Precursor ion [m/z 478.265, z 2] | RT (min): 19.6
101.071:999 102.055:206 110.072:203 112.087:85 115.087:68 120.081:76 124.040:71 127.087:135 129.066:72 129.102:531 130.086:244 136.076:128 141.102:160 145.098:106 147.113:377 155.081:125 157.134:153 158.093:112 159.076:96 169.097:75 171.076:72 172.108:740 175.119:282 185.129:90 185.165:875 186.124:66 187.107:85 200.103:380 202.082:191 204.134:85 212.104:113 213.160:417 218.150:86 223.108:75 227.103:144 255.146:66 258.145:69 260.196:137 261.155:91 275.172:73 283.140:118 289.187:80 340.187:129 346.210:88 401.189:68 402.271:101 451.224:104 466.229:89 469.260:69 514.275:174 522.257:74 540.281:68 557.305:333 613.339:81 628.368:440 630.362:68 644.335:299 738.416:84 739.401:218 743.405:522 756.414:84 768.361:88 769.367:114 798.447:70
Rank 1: [Carbamidomethyl]-AAQPELAAK
Probability: 80%
Other candidates: none in contention
Ion assignments:
* 101.071 = a1
* 172.108 = a2
* 129.102 = y1-H2O
* 628.368 = y6
* 200.103 = b2
* 147.113 = y1
* 130.086 = y1-NH3
* 739.401 = y7-NH3
* 102.055 = immonium E
* 340.187 = internal-PEL
* 402.271 = y4
* 218.150 = y2
* 738.416 = y7-H2O
* 289.187 = y3
* 129.066 = b1
* 469.260 = parent-H2O 2+

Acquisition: The sample was taken from Chlorella vulgaris. The sample: material: whole cells; treatment: spark discharge; extract: pellet; time: directly processed. Proteolysis was carried out with trypsin. The spectra come from Q Exactive, and fragmentation was by HCD.